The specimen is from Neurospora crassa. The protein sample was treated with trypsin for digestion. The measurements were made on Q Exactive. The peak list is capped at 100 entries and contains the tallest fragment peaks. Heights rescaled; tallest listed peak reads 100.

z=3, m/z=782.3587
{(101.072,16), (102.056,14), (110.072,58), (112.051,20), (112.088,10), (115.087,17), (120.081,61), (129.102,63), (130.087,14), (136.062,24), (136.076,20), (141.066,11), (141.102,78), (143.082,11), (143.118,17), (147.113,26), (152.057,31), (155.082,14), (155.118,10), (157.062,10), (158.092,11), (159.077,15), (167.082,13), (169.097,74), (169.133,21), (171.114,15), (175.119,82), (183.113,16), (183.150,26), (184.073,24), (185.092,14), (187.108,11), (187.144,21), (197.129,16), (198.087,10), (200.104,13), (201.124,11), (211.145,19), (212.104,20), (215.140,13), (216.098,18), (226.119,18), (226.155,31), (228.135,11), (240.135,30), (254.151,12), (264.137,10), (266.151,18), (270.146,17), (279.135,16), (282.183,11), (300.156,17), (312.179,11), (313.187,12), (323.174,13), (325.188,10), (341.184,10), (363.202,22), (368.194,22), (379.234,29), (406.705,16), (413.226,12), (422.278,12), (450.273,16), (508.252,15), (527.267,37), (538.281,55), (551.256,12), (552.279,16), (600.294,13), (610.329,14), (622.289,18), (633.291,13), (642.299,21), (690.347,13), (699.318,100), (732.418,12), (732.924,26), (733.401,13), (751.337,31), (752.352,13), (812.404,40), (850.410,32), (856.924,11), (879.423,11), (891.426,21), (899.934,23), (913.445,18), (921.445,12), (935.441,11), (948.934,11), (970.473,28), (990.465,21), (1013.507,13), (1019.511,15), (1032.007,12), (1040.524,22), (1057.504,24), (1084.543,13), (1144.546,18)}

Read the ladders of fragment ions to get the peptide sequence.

The 3+ precursor at m/z 782.3587 corresponds to a neutral mass of 2344.054 Da.

y-ion ladder, read starting at the C-terminus, from H2O plus a proton (19.018):
y1 175.119: +156.101 = R
y2 312.179: +137.060 = H
y3 413.226: +101.047 = T
y4 527.267: +114.041 = N
y5 642.299: +115.032 = D
y6 699.318: +57.019 = G
y7 812.404: +113.086 = L/I
y8 913.445: +101.041 = T
y9 970.473: +57.028 = G
y10 1057.504: +87.031 = S
y11 1144.546: +87.042 = S
Interval from the last y ion to the full peptide (MH+): 1200.52 = a gap, not read here

b fragments, read from the N-terminus, starting with one proton (1.007):
b 300.156: +299.149 = a gap that may be L/I + W (this step gives no order)
b 508.252: +208.096 = a gap that may be A + H (this step gives no order)
b 622.289: +114.037 = N
b 751.337: +129.048 = E
b 850.410: +99.073 = V
b 921.445: +71.035 = A

Across the two ladders, b 921.445 to the complement of y 1144.546: 280.08 = a gap, not read here

Combined: {299.149}{208.096}NEVA{280.08}SSGTLGDNTHR. These steps give only the mass of each gap. L stands for leucine or isoleucine, which have the same mass.

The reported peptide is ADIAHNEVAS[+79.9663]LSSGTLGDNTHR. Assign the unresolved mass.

Gap 299.149 -> ADI (299.148)
Gap 208.096 -> AH (208.096)
Gap 280.08 -> S[+79.9663]L (280.082)
Peptide mass: 2344.044 Da (calculated).

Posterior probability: 95%
Alternative assignments: ADIAHNEVASLS[+79.9663]SGTLGDNTHR (confidence 5%)
Peak labels (first sequence): 175.119: y1; 312.179: y2; 413.226: y3; 527.267: y4; 264.137: y4++; 642.299: y5; 699.318: y6; 812.404: y7; 406.705: y7++; 913.445: y8; 970.473: y9; 1057.504: y10; 1144.546: y11; 300.156: b3; 508.252: b5; 622.289: b6; 751.337: b7; 850.410: b8; 921.445: b9; 158.092: y1-NH3; 990.465: b10-H3PO4; 552.279: b11-H3PO4++; 159.077: a2; 102.056: E immonium; 110.072: H immonium; 112.088: R-NH3 immonium